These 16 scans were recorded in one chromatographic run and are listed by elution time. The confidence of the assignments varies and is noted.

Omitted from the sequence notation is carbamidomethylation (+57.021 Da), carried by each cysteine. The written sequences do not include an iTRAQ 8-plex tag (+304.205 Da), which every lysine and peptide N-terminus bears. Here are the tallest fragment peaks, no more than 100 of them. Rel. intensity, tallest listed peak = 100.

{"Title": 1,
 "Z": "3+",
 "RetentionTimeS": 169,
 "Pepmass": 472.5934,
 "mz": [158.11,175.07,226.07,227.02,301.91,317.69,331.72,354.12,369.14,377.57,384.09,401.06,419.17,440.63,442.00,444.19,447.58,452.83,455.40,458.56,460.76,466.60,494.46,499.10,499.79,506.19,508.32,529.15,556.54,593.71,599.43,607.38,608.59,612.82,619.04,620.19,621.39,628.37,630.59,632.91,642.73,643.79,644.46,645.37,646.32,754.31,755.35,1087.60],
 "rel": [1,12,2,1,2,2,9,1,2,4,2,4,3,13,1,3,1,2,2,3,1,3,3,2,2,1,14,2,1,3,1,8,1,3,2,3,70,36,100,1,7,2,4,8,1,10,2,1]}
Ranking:
  NSRPQQPER (fairly confident, 90%)
Calculated mass: 1414.7584 Da; Precursor mass error: -0.0 ppm
Ions assigned: 175.07 is y_1, 401.06 is y_3, 529.15 is y_4, 754.31 is y_6, 377.57 is y_6^2, 419.17 is b_1, 331.72 is b_3^2, 444.19 is b_5^2, 508.32 is b_6^2, 621.39 is b_8^2, 384.09 is y_3-17, 644.46 is b_3-18, 645.37 is b_3-17, 466.60 is prec-18^3, 646.32 is b_3-17 iso1, 755.35 is y_6 iso1

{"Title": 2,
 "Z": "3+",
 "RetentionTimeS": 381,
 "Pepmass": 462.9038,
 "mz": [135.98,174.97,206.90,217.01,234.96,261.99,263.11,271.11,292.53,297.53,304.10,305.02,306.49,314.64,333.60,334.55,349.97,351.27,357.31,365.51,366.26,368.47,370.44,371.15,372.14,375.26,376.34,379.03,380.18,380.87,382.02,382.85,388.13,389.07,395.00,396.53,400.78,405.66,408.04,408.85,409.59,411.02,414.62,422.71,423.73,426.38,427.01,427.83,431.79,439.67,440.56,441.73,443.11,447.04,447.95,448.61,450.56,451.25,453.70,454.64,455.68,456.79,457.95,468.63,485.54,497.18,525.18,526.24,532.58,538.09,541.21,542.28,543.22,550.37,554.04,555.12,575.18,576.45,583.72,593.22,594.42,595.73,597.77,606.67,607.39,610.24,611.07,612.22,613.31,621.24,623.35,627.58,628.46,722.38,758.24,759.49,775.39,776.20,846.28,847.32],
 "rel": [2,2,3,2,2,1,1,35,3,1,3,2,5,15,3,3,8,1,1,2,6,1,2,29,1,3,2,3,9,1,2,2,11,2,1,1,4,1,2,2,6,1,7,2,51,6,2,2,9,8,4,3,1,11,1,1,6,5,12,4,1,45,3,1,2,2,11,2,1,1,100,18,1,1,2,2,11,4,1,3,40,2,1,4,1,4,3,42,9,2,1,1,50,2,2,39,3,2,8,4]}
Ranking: not identified

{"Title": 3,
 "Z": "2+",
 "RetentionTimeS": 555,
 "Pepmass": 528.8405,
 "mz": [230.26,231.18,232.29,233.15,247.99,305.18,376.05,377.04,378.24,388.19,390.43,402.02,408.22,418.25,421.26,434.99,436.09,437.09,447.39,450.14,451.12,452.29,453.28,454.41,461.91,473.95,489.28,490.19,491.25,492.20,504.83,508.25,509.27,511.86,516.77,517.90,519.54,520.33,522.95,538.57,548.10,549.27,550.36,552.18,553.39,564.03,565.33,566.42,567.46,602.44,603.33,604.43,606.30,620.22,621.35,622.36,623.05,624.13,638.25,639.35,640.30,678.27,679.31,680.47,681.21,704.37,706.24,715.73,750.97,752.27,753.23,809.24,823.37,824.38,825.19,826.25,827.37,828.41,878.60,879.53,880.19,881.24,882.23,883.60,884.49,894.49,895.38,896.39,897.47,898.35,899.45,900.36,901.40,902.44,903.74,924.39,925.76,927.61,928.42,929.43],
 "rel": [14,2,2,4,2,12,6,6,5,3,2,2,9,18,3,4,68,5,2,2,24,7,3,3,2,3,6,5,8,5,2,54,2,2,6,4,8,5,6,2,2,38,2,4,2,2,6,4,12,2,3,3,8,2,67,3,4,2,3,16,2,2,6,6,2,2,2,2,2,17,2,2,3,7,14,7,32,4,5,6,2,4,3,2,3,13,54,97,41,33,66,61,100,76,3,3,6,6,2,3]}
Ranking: not identified

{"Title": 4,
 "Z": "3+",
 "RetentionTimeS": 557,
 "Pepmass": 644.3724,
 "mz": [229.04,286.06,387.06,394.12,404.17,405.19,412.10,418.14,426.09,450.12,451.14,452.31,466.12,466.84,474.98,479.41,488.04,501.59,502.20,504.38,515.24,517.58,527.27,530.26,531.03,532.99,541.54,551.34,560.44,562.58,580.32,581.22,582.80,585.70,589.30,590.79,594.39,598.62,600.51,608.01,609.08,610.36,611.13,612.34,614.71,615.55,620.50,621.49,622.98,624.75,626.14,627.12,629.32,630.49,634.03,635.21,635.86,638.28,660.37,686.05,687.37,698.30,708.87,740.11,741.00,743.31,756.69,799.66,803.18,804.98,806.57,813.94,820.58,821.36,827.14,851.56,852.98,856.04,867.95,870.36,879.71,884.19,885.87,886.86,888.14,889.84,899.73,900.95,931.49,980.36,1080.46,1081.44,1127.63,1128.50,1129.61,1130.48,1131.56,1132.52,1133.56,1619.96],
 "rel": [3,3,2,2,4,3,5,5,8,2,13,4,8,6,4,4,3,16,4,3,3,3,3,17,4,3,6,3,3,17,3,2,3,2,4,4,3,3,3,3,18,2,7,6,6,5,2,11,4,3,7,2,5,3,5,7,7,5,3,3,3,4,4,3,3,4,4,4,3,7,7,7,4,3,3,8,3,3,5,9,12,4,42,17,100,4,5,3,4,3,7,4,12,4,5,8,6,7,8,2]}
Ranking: unknown

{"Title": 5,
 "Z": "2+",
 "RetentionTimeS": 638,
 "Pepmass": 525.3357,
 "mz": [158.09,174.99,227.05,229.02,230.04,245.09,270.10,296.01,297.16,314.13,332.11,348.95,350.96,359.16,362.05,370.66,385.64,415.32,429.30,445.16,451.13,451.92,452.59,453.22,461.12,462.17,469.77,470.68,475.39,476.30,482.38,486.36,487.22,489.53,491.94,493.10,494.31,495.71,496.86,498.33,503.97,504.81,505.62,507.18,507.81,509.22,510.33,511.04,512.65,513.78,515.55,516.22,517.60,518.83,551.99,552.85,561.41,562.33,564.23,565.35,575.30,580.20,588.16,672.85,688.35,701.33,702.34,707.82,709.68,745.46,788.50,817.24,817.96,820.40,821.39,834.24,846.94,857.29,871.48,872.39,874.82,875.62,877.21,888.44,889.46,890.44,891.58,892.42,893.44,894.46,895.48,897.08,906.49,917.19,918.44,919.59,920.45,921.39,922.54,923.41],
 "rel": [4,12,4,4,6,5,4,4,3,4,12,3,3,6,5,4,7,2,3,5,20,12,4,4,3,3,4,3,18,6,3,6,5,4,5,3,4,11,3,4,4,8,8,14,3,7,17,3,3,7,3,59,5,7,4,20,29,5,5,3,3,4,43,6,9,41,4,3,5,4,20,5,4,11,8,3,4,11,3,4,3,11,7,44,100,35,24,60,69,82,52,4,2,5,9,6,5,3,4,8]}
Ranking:
  GLLISSR (leaning, 75%)
Ions assigned: 174.99 is y_1, 575.30 is y_5, 688.35 is y_6, 475.39 is b_2, 588.16 is b_3, 701.33 is b_4, 788.50 is b_5, 875.62 is b_6, 332.11 is y_3-17, 857.29 is b_6-18, 516.22 is prec-18^2, 476.30 is b_2 iso1, 702.34 is b_4 iso1

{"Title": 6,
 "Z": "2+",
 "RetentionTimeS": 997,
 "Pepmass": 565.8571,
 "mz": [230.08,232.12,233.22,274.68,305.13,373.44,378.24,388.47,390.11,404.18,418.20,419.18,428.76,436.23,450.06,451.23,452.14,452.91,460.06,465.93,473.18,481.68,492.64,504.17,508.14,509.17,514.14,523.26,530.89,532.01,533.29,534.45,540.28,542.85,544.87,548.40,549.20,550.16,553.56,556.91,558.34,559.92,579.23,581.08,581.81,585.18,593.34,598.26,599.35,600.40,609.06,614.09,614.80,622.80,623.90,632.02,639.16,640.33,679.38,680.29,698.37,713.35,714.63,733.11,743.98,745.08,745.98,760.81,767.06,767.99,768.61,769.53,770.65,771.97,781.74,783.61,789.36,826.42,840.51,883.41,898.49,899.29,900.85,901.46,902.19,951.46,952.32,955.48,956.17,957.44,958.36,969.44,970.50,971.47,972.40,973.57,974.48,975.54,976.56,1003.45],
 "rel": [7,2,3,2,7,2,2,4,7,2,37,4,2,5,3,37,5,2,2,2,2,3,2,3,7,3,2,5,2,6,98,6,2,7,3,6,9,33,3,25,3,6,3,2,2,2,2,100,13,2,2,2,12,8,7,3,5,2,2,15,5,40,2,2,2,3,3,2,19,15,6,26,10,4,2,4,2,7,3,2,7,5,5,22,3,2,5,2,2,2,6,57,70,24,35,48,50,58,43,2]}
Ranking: not identified

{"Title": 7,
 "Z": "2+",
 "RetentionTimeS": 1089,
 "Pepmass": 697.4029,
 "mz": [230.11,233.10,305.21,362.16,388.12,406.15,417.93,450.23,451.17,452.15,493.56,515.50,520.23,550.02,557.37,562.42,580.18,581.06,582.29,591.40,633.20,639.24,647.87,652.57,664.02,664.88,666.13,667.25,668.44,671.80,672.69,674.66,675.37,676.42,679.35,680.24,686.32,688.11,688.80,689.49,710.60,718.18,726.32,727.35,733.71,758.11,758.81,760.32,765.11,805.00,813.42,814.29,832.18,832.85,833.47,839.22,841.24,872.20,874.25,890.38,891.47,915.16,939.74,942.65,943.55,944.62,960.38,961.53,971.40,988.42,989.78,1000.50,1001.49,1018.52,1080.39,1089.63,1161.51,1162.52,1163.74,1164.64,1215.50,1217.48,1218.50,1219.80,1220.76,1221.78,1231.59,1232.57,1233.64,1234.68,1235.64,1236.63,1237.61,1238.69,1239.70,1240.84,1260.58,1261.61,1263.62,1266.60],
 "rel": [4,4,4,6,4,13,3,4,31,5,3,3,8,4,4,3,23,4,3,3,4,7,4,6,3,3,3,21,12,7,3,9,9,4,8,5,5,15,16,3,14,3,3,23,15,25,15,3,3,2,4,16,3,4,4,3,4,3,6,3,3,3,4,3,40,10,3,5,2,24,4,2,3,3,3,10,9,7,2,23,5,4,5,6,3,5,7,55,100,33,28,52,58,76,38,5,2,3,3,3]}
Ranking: no peptide assigned

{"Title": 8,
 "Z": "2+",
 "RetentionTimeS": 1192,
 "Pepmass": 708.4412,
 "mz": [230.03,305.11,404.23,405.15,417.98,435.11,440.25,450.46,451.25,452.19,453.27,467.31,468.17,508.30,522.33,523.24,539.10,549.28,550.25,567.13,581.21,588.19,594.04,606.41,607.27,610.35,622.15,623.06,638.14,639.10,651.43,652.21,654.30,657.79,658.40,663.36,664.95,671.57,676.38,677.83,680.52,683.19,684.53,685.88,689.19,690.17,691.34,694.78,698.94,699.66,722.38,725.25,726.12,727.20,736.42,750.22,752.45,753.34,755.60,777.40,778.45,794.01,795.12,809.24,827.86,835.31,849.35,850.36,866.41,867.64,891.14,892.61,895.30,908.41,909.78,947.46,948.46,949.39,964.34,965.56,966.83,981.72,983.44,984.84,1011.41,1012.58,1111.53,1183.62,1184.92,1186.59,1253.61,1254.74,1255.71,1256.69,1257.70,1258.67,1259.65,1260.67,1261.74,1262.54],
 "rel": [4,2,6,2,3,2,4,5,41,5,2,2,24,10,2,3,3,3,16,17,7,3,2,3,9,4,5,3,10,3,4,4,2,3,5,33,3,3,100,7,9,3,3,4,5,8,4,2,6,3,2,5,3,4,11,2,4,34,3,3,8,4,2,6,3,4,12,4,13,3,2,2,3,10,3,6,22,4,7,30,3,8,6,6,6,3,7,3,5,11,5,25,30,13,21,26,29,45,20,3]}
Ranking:
  YVADIVK (leaning, 80%)
Ions assigned: 451.25 is y_1, 550.25 is y_2, 663.36 is y_3, 778.45 is y_4, 849.35 is y_5, 948.46 is y_6, 468.17 is b_1, 567.13 is b_2, 638.14 is b_3, 753.34 is b_4, 866.41 is b_5, 965.56 is b_6, 549.28 is b_2-18, 947.46 is b_6-18, 440.25 is a_1, 610.35 is a_3, 452.19 is y_1 iso1, 639.10 is b_3 iso1, 850.36 is y_5 iso1, 949.39 is y_6 iso1

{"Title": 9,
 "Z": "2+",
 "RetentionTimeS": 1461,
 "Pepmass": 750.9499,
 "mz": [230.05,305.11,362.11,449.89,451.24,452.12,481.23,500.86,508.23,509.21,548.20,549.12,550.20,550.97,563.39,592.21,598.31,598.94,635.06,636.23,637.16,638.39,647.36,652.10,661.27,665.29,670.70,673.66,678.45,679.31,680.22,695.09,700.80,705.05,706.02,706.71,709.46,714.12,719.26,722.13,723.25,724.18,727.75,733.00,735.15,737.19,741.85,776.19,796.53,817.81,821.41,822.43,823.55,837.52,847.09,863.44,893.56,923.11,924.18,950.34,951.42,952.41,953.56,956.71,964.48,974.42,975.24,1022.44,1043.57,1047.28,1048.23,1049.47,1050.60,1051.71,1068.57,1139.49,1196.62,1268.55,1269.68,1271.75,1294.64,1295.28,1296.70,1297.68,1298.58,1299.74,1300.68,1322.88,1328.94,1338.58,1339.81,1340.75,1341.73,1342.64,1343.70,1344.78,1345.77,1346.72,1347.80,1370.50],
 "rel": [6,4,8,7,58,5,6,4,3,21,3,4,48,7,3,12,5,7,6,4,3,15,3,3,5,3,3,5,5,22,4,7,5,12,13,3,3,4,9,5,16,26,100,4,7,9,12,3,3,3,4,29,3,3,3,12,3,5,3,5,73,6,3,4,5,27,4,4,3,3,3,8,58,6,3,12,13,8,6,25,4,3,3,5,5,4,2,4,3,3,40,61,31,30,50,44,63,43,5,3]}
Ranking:
  M[+15.9949]VAISEVK (leaning, 65%)
Ions assigned: 451.24 is y_1, 550.20 is y_2, 679.31 is y_3, 1049.47 is y_7, 822.43 is b_5, 951.42 is b_6, 1050.60 is b_7, 741.85 is prec-18^2, 680.22 is y_3 iso1, 823.55 is b_5 iso1, 952.41 is b_6 iso1, 1051.71 is b_7 iso1

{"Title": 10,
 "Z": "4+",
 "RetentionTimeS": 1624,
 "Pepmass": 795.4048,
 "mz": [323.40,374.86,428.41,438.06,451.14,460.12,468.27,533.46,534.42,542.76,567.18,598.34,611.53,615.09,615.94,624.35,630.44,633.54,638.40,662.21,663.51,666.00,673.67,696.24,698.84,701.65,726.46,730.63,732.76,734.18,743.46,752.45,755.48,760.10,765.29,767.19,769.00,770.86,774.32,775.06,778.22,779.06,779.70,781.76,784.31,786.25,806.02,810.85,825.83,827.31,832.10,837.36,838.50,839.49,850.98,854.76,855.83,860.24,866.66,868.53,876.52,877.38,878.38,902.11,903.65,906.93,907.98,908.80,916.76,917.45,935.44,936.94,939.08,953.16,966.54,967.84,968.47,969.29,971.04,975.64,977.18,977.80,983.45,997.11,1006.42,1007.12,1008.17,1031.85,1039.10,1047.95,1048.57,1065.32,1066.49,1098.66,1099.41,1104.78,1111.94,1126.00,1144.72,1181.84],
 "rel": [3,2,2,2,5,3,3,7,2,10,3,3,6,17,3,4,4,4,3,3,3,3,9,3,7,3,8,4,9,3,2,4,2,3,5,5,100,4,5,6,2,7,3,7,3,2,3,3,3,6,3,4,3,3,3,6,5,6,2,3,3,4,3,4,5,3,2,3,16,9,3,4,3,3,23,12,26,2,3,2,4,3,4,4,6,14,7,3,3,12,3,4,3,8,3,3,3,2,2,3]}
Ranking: unknown

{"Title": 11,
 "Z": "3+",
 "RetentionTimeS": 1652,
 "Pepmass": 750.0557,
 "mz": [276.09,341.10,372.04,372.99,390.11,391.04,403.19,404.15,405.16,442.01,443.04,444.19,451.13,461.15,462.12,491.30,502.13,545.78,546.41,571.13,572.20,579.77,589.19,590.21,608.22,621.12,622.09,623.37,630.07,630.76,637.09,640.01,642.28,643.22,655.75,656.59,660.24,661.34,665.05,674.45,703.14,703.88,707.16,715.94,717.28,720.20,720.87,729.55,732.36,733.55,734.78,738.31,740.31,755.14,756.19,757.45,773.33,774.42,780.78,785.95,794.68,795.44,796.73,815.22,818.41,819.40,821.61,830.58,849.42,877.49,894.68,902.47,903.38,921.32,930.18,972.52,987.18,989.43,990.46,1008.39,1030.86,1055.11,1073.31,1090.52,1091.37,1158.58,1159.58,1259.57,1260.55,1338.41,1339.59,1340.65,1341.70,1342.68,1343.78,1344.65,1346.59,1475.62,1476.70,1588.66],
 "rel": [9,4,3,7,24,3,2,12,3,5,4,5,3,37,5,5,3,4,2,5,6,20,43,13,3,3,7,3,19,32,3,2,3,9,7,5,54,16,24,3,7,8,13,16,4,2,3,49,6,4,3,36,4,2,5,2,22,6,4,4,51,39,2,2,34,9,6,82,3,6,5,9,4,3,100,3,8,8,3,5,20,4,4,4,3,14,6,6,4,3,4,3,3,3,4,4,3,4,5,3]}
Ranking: no reliable match

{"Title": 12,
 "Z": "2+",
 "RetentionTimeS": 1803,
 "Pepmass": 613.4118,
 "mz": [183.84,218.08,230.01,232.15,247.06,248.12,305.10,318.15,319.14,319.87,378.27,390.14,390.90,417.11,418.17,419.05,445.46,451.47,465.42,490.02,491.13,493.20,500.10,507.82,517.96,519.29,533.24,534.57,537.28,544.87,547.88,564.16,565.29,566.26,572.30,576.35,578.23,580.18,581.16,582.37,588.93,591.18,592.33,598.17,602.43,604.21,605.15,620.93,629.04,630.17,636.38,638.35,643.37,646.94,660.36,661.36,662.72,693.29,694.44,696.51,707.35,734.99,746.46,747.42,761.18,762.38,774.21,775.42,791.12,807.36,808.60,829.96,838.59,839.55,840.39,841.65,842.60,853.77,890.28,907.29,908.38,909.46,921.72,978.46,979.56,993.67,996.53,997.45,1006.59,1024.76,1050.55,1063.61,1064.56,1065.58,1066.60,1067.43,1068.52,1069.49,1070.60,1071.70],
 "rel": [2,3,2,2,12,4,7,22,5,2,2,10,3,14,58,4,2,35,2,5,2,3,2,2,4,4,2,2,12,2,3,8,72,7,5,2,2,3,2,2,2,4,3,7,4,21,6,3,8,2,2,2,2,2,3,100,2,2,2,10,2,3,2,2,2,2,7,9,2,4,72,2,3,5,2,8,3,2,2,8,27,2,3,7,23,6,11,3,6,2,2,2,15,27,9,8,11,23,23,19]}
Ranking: no reliable match

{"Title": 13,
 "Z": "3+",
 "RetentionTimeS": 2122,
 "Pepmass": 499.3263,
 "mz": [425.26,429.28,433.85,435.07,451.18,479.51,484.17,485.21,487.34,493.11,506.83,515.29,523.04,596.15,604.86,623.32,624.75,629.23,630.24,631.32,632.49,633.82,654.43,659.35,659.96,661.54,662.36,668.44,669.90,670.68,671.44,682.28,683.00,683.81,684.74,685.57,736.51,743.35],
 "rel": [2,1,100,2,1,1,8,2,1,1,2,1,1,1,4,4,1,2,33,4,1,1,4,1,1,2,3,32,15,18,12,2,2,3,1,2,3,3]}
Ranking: no reliable match

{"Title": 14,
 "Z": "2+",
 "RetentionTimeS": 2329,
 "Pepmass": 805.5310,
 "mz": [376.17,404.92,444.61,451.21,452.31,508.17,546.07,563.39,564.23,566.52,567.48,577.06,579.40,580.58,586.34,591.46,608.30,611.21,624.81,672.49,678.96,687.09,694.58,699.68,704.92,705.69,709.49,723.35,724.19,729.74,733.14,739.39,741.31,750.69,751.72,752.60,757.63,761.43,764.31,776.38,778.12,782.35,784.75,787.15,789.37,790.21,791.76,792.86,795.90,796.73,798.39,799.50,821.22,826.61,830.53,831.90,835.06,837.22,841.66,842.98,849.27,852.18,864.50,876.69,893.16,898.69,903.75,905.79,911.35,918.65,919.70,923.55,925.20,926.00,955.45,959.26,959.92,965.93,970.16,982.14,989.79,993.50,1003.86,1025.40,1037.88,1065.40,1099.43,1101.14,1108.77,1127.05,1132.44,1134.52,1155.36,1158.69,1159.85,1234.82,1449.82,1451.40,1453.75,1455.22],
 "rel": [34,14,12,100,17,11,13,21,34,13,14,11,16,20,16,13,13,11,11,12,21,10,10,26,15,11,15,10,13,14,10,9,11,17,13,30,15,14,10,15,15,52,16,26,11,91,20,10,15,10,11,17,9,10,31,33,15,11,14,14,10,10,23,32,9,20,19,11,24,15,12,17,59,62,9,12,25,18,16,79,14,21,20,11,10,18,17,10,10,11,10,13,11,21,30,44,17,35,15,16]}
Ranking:
  APLLISFLK (tentative, 55%)
Ions assigned: 451.21 is y_1, 564.23 is y_2, 798.39 is y_4, 911.35 is y_5, 1234.82 is y_8, 376.17 is b_1, 586.34 is b_3, 1159.85 is b_8, 452.31 is y_1 iso1

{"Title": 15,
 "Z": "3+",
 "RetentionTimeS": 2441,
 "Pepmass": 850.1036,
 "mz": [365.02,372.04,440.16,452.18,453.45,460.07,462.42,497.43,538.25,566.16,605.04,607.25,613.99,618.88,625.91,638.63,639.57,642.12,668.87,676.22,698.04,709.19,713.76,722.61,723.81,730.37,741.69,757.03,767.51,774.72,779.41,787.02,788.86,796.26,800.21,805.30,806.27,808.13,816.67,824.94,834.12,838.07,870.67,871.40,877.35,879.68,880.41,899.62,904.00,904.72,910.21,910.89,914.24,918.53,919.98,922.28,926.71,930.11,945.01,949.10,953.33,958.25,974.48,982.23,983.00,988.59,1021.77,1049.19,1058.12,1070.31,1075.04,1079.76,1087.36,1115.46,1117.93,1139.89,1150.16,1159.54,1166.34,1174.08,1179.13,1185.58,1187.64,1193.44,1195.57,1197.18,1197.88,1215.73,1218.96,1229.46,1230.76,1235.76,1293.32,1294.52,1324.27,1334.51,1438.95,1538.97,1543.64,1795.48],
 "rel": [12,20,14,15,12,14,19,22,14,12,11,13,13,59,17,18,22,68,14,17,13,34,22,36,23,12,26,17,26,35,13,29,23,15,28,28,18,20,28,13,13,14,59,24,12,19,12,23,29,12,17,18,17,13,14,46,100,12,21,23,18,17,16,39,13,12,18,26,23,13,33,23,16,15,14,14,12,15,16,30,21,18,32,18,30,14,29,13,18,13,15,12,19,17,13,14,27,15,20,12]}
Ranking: not identified

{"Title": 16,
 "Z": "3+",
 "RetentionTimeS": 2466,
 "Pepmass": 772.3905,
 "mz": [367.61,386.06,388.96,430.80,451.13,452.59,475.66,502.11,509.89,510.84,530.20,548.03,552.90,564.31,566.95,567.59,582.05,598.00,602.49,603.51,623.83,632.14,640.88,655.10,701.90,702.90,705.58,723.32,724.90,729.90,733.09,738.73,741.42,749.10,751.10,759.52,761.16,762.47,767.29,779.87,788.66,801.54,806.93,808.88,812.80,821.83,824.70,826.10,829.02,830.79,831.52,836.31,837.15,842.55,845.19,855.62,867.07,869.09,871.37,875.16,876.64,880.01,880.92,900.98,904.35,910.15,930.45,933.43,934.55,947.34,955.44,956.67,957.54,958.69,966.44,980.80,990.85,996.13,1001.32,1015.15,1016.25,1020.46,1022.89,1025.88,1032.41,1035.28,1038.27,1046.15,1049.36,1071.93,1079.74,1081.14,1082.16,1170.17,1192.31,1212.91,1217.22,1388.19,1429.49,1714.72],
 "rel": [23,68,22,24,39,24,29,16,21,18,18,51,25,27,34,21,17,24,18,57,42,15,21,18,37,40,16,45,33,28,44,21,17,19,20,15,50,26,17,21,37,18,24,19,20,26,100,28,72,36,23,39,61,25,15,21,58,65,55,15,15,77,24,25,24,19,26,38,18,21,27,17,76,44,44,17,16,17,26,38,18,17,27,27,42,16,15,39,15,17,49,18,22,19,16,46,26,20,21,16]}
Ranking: unidentified

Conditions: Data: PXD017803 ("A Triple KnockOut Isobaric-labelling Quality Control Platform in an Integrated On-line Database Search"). Sample origin: Saccharomyces cerevisiae. Digested with trypsin. The spectra were recorded with CID fragmentation. MS2 resolution: low (0.5 m/z tolerance).